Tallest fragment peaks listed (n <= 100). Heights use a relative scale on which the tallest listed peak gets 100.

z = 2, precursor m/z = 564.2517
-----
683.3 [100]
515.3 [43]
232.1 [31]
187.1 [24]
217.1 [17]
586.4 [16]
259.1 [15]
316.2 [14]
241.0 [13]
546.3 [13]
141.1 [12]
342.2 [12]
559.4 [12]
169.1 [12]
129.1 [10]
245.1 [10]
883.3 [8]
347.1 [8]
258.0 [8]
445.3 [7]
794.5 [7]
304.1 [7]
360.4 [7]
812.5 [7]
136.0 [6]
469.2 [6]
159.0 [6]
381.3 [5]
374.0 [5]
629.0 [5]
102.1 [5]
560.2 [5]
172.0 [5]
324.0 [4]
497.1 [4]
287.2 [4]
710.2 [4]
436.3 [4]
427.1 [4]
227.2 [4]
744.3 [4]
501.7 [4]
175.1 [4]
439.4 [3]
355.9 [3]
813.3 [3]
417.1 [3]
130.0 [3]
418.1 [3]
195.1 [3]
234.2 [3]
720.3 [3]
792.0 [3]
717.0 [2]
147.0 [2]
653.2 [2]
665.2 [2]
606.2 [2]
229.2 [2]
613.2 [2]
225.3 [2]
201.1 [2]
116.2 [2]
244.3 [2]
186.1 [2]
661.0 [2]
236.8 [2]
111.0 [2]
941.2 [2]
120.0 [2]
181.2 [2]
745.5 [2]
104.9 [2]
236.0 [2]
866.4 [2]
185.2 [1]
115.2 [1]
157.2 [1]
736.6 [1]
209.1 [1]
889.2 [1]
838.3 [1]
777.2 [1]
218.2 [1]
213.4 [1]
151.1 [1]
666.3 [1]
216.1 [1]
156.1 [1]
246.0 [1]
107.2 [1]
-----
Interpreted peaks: 175.1 is y1, 232.1 is y2, 347.1 is y3, 515.3 is y5, 586.4 is y6, 683.3 is y7, 342.2 is y7++, 812.5 is y8, 187.1 is b2, 316.2 is b3, 445.3 is b4, 613.2 is b6, 710.2 is b7, 794.5 is y8-H2O, 169.1 is b2-H2O, 427.1 is b4-H2O, 159.0 is a2, 417.1 is a4, 813.3 is y8 iso1
Top candidate: ADEEPAPADGR
Conf.: very high, 99%
Next best: none close
Modifications: none
Calculated mass: 1126.4891 Da
Error: -0.2 ppm
Backbone bonds with an ion: 9 of 10
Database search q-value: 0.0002
Neutral mass: 1126.489 Da
Stretches of unproven order: A1-D2

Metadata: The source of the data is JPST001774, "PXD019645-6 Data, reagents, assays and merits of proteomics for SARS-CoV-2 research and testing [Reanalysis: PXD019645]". Peptides were generated by digestion with trypsin. Spectra were acquired on Orbitrap Fusion Lumos. Fragments were measured at unit resolution, so match them within 0.5 m/z.